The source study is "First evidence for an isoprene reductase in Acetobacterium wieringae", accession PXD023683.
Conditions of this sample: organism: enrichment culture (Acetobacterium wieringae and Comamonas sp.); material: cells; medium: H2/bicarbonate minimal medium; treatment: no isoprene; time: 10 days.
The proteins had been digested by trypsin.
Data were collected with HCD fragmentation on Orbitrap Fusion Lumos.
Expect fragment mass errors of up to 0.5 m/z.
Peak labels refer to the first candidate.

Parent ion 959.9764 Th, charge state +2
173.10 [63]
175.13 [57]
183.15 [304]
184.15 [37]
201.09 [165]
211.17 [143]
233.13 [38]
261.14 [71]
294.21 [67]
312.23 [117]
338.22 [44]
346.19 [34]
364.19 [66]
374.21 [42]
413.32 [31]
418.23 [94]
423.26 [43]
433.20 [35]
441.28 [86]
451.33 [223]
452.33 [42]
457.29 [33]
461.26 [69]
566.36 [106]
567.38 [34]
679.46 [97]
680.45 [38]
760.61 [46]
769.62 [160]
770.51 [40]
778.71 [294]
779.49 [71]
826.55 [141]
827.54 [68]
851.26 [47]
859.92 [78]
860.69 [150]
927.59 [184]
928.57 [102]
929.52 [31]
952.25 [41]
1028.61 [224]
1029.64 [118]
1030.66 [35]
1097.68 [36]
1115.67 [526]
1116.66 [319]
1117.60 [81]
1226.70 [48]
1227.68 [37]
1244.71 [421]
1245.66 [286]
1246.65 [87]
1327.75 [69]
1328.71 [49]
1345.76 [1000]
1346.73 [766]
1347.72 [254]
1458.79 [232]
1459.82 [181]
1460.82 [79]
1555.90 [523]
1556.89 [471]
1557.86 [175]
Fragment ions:
1345.76  y11
1346.73  y11 isotope
1115.67  y9
1555.90  y13
1556.89  y13 isotope
1244.71  y10
1116.66  y9 isotope
183.15  b2-H2O
778.71  y13^2+
1245.66  y10 isotope
1458.79  y12
1028.61  y8
451.33  y3
927.59  y7
1459.82  y12 isotope
201.09  b2
769.62  y13-H2O^2+
826.55  y6
1029.64  y8 isotope
566.36  y4
928.57  y7 isotope
679.46  y5
859.92  y14^2+
461.26  b4
1327.75  y11-H2O
827.54  y6 isotope
364.19  b3
173.10  a2
175.13  y1
1226.70  y10-H2O
338.22  y2
452.33  y3 isotope
680.45  y5 isotope
1097.68  y9-H2O
346.19  b3-H2O
567.38  y4 isotope
Possible peptides:
  AEYPITESTTFLDLYR (0.99)
Modifications: none
Calculated monoisotopic mass: 1917.9360 Da
Share of listed intensity explained: 79%
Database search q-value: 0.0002
Measured neutral mass: 1917.938 Da